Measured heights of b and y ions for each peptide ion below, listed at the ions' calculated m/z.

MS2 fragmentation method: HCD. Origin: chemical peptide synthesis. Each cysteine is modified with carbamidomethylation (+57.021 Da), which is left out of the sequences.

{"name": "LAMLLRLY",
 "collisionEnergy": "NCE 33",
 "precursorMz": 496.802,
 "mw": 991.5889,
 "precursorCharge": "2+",
 "MZ": [182.0812, 185.1284, 295.1652, 316.1689, 404.7411, 451.2664, 564.3504, 677.4344, 808.4750, 879.5121],
 "intensity": [90, 260, 40, 70, 40, 90, 460, 509, 999, 470],
 "ion": ["y_1", "b_2", "y_2", "b_3", "y_6(2+)", "y_3", "y_4", "y_5", "y_6", "y_7"]}

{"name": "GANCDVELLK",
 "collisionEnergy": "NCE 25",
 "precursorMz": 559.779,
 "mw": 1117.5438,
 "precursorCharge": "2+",
 "MZ": [129.0659, 147.1128, 243.1088, 260.1969, 373.2809, 403.1394, 438.7284, 495.7499, 502.3235, 518.1664, 531.2684, 601.3920, 617.2348, 716.4189, 746.2774, 859.3615, 876.4495, 972.4455, 990.4924],
 "intensity": [170, 270, 90, 180, 120, 60, 100, 999, 200, 30, 80, 180, 40, 420, 30, 50, 450, 50, 270],
 "ion": ["b_2", "y_1", "b_3", "y_2", "y_3", "b_4", "y_7(2+)", "y_8(2+)", "y_4", "b_5", "y_9(2+)", "y_5", "b_6", "y_6", "b_7", "b_8", "y_7", "b_9", "y_8"]}

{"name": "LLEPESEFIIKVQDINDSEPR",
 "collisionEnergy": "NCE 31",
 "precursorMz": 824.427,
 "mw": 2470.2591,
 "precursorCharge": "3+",
 "MZ": [175.1190, 227.1754, 272.1717, 356.2180, 401.2143, 488.2463, 603.2733, 650.8282, 669.3454, 707.3702, 717.3162, 763.9123, 798.3880, 830.4003, 837.4465, 901.9678, 945.4564, 1010.0051, 1058.5404, 1073.4858, 1123.0527, 1171.6245, 1172.5542, 1179.5948, 1300.6492, 1413.7333, 1526.8173, 1673.8857],
 "intensity": [50, 999, 549, 150, 20, 390, 80, 240, 10, 140, 240, 80, 30, 320, 180, 60, 450, 80, 689, 470, 130, 30, 569, 30, 450, 330, 100, 30],
 "ion": ["y_1", "b_2", "y_2", "b_3", "y_3", "y_4", "y_5", "y_11(2+)", "b_6", "y_12(2+)", "y_6", "y_13(2+)", "b_7", "y_7", "y_14(2+)", "y_15(2+)", "b_8", "y_17(2+)", "b_9", "y_9", "y_19(2+)", "b_10", "y_10", "y_20(2+)", "y_11", "y_12", "y_13", "y_14"]}

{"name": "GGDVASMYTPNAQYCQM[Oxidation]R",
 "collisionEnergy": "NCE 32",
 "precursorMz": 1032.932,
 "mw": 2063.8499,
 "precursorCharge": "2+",
 "MZ": [175.1190, 230.0771, 329.1456, 400.1827, 487.2147, 592.2528, 610.2436, 618.2552, 773.3069, 781.3185, 901.3655, 972.4026, 1183.4983, 1284.5460, 1447.6093, 1665.6818],
 "intensity": [61, 394, 197, 212, 91, 182, 197, 76, 166, 61, 151, 61, 999, 303, 212, 61],
 "ion": ["y_1", "b_3", "b_4", "b_5", "b_6", "y_9(2+)", "y_4", "b_7", "y_5", "b_8", "y_6", "y_7", "y_9", "y_10", "y_11", "y_13"]}

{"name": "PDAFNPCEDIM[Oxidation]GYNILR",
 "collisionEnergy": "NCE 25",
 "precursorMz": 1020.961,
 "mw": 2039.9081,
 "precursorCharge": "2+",
 "MZ": [175.1190, 213.0870, 284.1241, 288.2030, 401.2871, 431.1925, 515.3300, 545.2354, 642.2882, 678.3933, 735.4148, 748.8472, 802.3188, 805.8687, 879.4029, 882.4502, 914.9214, 931.3615, 995.5342, 1110.5612, 1159.4724, 1239.6038, 1306.5078, 1399.6344, 1496.6873, 1526.5927, 1610.7301, 1757.7986, 1866.8037],
 "intensity": [90, 80, 260, 80, 40, 190, 100, 440, 30, 20, 150, 310, 20, 120, 30, 110, 40, 60, 120, 130, 50, 70, 30, 80, 999, 30, 190, 40, 20],
 "ion": ["y_1", "b_2", "b_3", "y_2", "y_3", "b_4", "y_4", "b_5", "b_6", "y_5", "y_6", "y_12(2+)", "b_7", "y_13(2+)", "y_14(2+)", "y_7", "y_15(2+)", "b_8", "y_8", "y_9", "b_10", "y_10", "b_11", "y_11", "y_12", "b_13", "y_13", "y_14", "b_16"]}

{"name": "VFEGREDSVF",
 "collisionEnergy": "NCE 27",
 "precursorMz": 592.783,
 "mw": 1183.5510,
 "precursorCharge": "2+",
 "MZ": [166.0863, 247.1441, 265.1547, 376.1867, 417.1931, 460.7090, 510.2433, 543.2485, 589.3093, 718.3519, 809.3788, 833.3788, 920.4108, 938.4214, 1019.4792, 1085.4899],
 "intensity": [999, 330, 90, 40, 30, 150, 30, 30, 20, 20, 240, 130, 979, 879, 819, 250],
 "ion": ["y_1", "b_2", "y_2", "b_3", "b_7(2+)", "b_8(2+)", "b_9(2+)", "y_9(2+)", "b_5", "b_6", "y_7", "b_7", "b_8", "y_8", "b_9", "y_9"]}

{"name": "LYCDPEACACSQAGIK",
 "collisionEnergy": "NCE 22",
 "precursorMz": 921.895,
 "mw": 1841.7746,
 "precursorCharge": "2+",
 "MZ": [147.1128, 277.1547, 317.2183, 388.2554, 437.1853, 516.3140, 552.2123, 603.3461, 646.2921, 649.2650, 763.3767, 778.3076, 783.8209, 834.4138, 849.3447, 865.3525, 994.4445, 1009.3754, 1065.4816, 1080.4125, 1194.5242, 1240.4431, 1291.5769, 1406.6039, 1526.5709, 1566.6345, 1696.6764],
 "intensity": [80, 230, 140, 100, 270, 50, 549, 120, 380, 40, 130, 90, 899, 100, 250, 160, 350, 140, 220, 80, 60, 80, 999, 360, 70, 130, 50],
 "ion": ["y_1", "b_2", "y_3", "y_4", "b_3", "y_5", "b_4", "y_6", "y_12(2+)", "b_5", "y_7", "b_6", "y_14(2+)", "y_8", "b_7", "y_15(2+)", "y_9", "b_8", "y_10", "b_9", "y_11", "b_10", "y_12", "y_13", "b_13", "y_14", "b_15"]}

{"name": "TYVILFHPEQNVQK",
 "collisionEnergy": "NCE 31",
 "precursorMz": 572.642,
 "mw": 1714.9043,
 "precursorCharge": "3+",
 "MZ": [147.1128, 265.1183, 275.1714, 364.1867, 374.2398, 421.7220, 477.2708, 488.2827, 490.2514, 563.7856, 616.3413, 620.3276, 676.8697, 726.4039, 745.3839, 807.9355, 842.4366, 979.4955, 1126.5640, 1239.6481],
 "intensity": [150, 829, 120, 150, 60, 80, 20, 30, 370, 210, 60, 400, 619, 819, 50, 70, 999, 230, 110, 60],
 "ion": ["y_1", "b_2", "y_2", "b_3", "y_3", "y_7(2+)", "b_4", "y_4", "y_8(2+)", "y_9(2+)", "y_5", "y_10(2+)", "y_11(2+)", "y_12(2+)", "y_6", "y_13(2+)", "y_7", "y_8", "y_9", "y_10"]}

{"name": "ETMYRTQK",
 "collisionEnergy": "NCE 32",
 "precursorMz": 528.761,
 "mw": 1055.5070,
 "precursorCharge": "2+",
 "MZ": [147.1128, 231.0975, 413.7156, 464.2395, 532.3202, 695.3835, 826.4240, 910.4088],
 "intensity": [569, 250, 230, 300, 200, 569, 999, 529],
 "ion": ["y_1", "b_2", "y_6(2+)", "y_7(2+)", "y_4", "y_5", "y_6", "b_7"]}

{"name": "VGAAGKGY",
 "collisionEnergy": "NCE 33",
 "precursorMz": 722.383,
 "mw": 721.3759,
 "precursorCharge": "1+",
 "MZ": [157.0972, 228.1343, 299.1714, 356.1928, 367.1976, 424.2191, 484.2878, 495.2562, 541.3093, 566.2933, 623.3148],
 "intensity": [180, 999, 330, 350, 869, 819, 509, 480, 569, 200, 320],
 "ion": ["b_2", "b_3", "b_4", "b_5", "y_3", "y_4", "b_6", "y_5", "b_7", "y_6", "y_7"]}

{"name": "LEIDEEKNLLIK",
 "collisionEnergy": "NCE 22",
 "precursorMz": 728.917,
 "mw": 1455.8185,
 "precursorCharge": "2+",
 "MZ": [147.1128, 243.1339, 260.1969, 356.2180, 373.2809, 471.2449, 493.7977, 542.7797, 551.3112, 599.3217, 600.4079, 607.8531, 672.3745, 857.5455, 971.4680, 986.5881, 1084.5521, 1101.6150, 1197.6361, 1214.6991, 1310.7202],
 "intensity": [150, 310, 200, 50, 30, 50, 70, 40, 110, 110, 50, 999, 180, 90, 30, 190, 80, 290, 210, 200, 260],
 "ion": ["y_1", "b_2", "y_2", "b_3", "y_3", "b_4", "y_8(2+)", "b_9(2+)", "y_9(2+)", "b_10(2+)", "y_5", "y_10(2+)", "y_11(2+)", "y_7", "b_8", "y_8", "b_9", "y_9", "b_10", "y_10", "b_11"]}

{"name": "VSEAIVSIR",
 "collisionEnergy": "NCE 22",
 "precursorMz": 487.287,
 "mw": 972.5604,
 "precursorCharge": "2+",
 "MZ": [175.1190, 187.1077, 288.2030, 294.1974, 316.1503, 375.2350, 387.1874, 394.2372, 437.7533, 474.3035, 500.2715, 587.3875, 599.3399, 658.4246, 686.3719, 787.4672, 874.4993],
 "intensity": [50, 509, 70, 20, 150, 480, 400, 110, 140, 999, 270, 639, 70, 669, 10, 769, 539],
 "ion": ["y_1", "b_2", "y_2", "y_5(2+)", "b_3", "y_3", "b_4", "y_7(2+)", "y_8(2+)", "y_4", "b_5", "y_5", "b_6", "y_6", "b_7", "y_7", "y_8"]}

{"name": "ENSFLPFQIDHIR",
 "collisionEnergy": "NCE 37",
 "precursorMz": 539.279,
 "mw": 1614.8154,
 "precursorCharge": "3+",
 "MZ": [175.1190, 213.1346, 244.0928, 270.6481, 288.2030, 327.1901, 331.1248, 391.2194, 425.2619, 464.7536, 478.1932, 513.2800, 540.2889, 569.8220, 591.2773, 653.3729, 781.4315, 928.4999, 1025.5527, 1138.6367],
 "intensity": [290, 40, 110, 20, 140, 30, 60, 80, 919, 270, 10, 859, 559, 120, 10, 799, 999, 699, 619, 40],
 "ion": ["y_1", "y_3(2+)", "b_2", "y_4(2+)", "y_2", "y_5(2+)", "b_3", "y_6(2+)", "y_3", "y_7(2+)", "b_4", "y_8(2+)", "y_4", "y_9(2+)", "b_5", "y_5", "y_6", "y_7", "y_8", "y_9"]}